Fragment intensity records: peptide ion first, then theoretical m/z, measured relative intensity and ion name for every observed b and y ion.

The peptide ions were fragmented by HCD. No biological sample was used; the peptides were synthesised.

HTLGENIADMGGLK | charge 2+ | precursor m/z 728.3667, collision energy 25
147.113 9 y1
239.114 100 b2
352.198 9 b3
374.240 9 y4
505.280 41 y5
538.262 9 b5
620.307 9 y6
659.837 9 y13^2+
691.344 14 y7
765.389 9 b7
804.428 5 y8
918.471 14 y9
951.453 23 b9
1047.514 5 y10
1104.535 41 y11
1196.536 9 b12
1217.620 82 y12
1309.620 9 b13
1318.667 32 y13

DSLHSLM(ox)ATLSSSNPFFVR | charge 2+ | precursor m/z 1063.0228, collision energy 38
175.119 99 y1
274.187 12 y2
421.256 10 y3
453.209 98 b4
540.241 100 b5
543.268 10 b10^2+
577.304 9 y10^2+
653.325 11 b6
665.377 54 y5
779.420 13 y6
800.361 28 b7
866.452 32 y7
953.484 46 y8
1040.516 72 y9
1153.600 43 y10
1254.648 62 y11
1325.685 69 y12

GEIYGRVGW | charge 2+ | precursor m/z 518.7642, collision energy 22
187.071 31 b2
205.097 7 y1
262.119 8 y2
300.155 37 b3
361.187 2 y3
369.190 3 y6^2+
425.732 54 y7^2+
463.219 6 b4
517.288 3 y4
574.310 57 y5
676.341 5 b6
737.373 100 y6
775.410 7 b7
832.431 7 b8
850.457 28 y7

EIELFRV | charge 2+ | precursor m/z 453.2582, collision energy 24
118.086 5 y1
243.134 19 b2
267.674 2 y4^2+
274.187 41 y2
332.195 3 y5^2+
372.177 6 b3
388.737 3 y6^2+
421.256 86 y3
534.340 65 y4
663.382 100 y5
776.466 2 y6

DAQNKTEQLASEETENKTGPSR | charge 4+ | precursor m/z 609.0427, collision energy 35
175.119 99 y1
187.071 45 b2
259.140 3 y5^2+
315.130 12 b3
323.188 3 y6^2+
359.204 18 y3
380.209 10 y7^2+
394.183 11 b7^2+
416.225 67 y4
429.173 7 b4
444.730 4 y8^2+
458.212 14 b8^2+
495.254 30 y9^2+
514.754 5 b9^2+
517.273 78 y5
557.268 8 b5
559.775 33 y10^2+
624.297 22 y11^2+
645.368 26 y6
658.315 12 b6
667.813 100 y12^2+
668.999 4 y18^3+
703.331 75 y13^2+
759.411 32 y7
759.873 24 y14^2+
787.358 20 b7
915.417 28 b8
989.501 21 y9
1118.544 10 y10

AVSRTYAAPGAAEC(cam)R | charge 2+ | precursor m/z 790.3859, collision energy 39
171.113 29 b2
175.119 48 y1
258.145 7 b3
335.150 100 y2
380.674 5 y7^2+
410.719 3 b8^2+
414.246 26 b4
459.246 2 b9^2+
464.192 5 y3
487.756 8 b10^2+
515.294 6 b5
523.275 4 b11^2+
535.229 7 y4
606.266 4 y5
661.817 4 y12^2+
663.288 9 y6
678.357 6 b6
705.333 5 y13^2+
749.394 19 b7
754.867 1 y14^2+
760.341 72 y7
820.431 42 b8
831.378 30 y8
902.415 31 y9
974.505 11 b10
1045.542 8 b11
1065.478 25 y10
1116.580 7 b12
1166.526 26 y11
1245.622 16 b13
1405.653 2 b14

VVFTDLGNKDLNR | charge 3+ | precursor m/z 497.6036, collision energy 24
199.144 12 b2
402.246 2 y3
465.262 5 y8^2+
522.775 4 y9^2+
573.299 10 y10^2+
646.833 100 y11^2+
696.367 12 y12^2+
816.432 3 y7

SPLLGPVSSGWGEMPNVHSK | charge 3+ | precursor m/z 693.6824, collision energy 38
147.113 20 y1
185.092 50 b2
234.145 17 y2
298.176 47 b3
341.188 22 y6^2+
371.204 55 y3
411.260 10 b4
468.282 12 b5
470.272 15 y4
584.315 10 y5
664.403 4 b7
681.368 100 y6
812.408 27 y7
923.451 3 b18^2+
941.451 4 y8
998.472 40 y9
1241.573 5 y11